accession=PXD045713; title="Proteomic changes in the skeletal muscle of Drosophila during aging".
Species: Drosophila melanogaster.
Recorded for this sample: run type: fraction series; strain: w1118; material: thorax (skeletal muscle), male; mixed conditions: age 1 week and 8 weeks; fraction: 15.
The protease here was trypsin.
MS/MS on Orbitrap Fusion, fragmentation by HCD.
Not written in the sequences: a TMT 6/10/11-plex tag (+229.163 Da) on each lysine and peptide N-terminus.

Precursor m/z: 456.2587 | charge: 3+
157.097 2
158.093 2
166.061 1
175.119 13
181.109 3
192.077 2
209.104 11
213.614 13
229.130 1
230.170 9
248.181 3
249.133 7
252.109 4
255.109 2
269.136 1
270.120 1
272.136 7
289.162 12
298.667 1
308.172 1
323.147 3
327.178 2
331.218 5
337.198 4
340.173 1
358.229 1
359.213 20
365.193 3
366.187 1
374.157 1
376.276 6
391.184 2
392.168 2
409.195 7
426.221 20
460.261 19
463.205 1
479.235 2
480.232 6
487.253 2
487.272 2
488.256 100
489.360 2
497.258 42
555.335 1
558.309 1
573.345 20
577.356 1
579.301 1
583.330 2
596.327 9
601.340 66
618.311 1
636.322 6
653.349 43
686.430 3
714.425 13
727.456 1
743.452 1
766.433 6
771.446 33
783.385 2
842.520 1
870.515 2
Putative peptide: EELLGVAHNR - confident, 99%
PTMs: only the fixed ones; Formula: C56[13C]4H100N17[15N]O18; Monoisotopic mass: 1365.7568 Da; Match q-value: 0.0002; Source protein: Fermitin 2 (Fit2, Q9VVD2); Residues: 619-628; Precursor neutral mass: 1365.754 Da; Order not fixed by the main ion series: none
Annotation: int. GV at 157.097; y1-NH3 at 158.093; y1 at 175.119; int. AH-CO at 181.109; int. AH at 209.104; y3^2 at 213.614; whole tag at 230.170; y4^2 at 249.133; int. HN at 252.109; y2-NH3 at 272.136; y2 at 289.162; y5^2 at 298.667; int. VAH at 308.172; int. AHN at 323.147; y6^2 at 327.178; a1 at 331.218; b1 at 359.213; int. GVAH at 365.193; y3-NH3 at 409.195; y3 at 426.221; a2 at 460.261; y4-NH3 at 480.232; b2 at 488.256; y4 at 497.258; a3 at 573.345; y5-NH3 at 579.301; b3-H2O at 583.330; y5 at 596.327; b3 at 601.340; y6-NH3 at 636.322; y6 at 653.349; a4 at 686.430; b4 at 714.425; a5 at 743.452; y7 at 766.433; b5 at 771.446; a6 at 842.520; b6 at 870.515